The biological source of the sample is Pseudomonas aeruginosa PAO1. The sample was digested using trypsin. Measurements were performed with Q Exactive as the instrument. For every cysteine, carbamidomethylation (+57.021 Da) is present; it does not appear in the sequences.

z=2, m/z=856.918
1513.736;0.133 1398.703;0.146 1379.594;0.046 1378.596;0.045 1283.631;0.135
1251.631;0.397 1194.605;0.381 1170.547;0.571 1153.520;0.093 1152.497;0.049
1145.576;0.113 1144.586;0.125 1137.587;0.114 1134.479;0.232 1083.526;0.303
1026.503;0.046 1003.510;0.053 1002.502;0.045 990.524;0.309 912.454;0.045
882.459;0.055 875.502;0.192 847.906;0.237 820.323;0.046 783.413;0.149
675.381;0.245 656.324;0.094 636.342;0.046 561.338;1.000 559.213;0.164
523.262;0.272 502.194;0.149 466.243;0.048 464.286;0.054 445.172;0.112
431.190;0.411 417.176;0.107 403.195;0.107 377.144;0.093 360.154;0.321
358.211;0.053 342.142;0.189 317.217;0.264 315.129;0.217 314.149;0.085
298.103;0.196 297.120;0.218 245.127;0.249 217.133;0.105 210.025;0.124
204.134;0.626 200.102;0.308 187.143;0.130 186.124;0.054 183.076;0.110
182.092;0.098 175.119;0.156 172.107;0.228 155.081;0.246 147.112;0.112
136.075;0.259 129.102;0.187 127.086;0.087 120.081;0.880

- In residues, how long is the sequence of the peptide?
  The peptide is 16 residues long.

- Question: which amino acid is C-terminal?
  Lysine, symbol K.

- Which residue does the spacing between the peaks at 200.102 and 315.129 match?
  Subtraction gives 115.027, which matches the residue mass of aspartate (D) (115.027).

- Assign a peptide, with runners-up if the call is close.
  QADFGGFDSLNPFIGK
P(correct): 0.99
Lower-ranked matches: none found

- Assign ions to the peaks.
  [(147.112, "y1"), (204.134, "y2"), (317.217, "y3"), (464.286, "y4"), (561.338, "y5"), (675.381, "y6"), (875.502, "y8"), (990.524, "y9"), (1137.587, "y10"), (1194.605, "y11"), (1251.631, "y12"), (1398.703, "y13"), (1513.736, "y14"), (200.102, "b2"), (315.129, "b3"), (1152.497, "b11"), (129.102, "y1-H2O"), (186.124, "y2-H2O"), (182.092, "b2-H2O"), (183.076, "b2-NH3"), (297.120, "b3-H2O"), (298.103, "b3-NH3"), (445.172, "b4-NH3"), (502.194, "b5-NH3"), (559.213, "b6-NH3"), (820.323, "b8-H2O"), (1134.479, "b11-H2O"), (1378.596, "b13-H2O"), (1379.594, "b13-NH3"), (172.107, "a2"), (847.906, "parent-H2O++"), (217.133, "internal PF-CO"), (245.127, "internal PF"), (358.211, "internal PFI"), (377.144, "internal DFGG"), (120.081, "Imm-F")]

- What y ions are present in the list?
  y1, y2, y3, y4, y5, y6, y8, y9, y10, y11, y12, y13 and y14.